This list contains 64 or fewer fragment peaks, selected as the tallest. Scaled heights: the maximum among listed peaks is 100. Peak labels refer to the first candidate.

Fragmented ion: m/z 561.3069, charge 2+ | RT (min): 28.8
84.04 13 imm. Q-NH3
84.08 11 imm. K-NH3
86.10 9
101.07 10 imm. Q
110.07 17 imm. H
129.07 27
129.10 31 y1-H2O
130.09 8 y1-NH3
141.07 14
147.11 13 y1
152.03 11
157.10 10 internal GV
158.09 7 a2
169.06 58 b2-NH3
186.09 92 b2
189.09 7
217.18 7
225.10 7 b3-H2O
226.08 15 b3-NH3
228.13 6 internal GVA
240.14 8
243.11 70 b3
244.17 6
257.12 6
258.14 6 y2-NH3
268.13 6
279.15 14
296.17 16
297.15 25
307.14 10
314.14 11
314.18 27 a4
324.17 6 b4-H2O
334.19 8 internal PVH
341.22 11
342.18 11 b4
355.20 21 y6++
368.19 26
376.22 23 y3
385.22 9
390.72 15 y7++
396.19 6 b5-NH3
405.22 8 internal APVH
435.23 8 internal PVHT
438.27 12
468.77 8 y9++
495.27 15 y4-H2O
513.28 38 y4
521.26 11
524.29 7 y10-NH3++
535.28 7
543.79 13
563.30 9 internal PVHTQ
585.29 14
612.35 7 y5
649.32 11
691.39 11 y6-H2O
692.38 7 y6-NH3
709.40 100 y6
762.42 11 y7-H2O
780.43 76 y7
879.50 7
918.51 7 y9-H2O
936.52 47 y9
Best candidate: GQGVAPVHTQK
Estimated confidence: confident, 99%
Molecular formula: C48H80N16O15
Matched intensity: 74%
Backbone bonds with an ion: 8 of 10
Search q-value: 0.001
Termini: one end was not made by the enzyme
Residues whose order the peaks leave open: G1-Q2, T9-Q10

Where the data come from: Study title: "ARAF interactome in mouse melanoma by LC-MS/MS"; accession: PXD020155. Origin (species): Mus musculus. Conditions of this sample: strain: NRAS-mutated mouse melanoma cells; material: cultured melanoma cells; medium: HAM F-12 with 10% fetal bovine serum; extract: anti-ARAF immunoprecipitation, on-bead tryptic digest. Enzymatic digestion was performed using trypsin. Spectra from Q Exactive HF-X, fragmentation method HCD.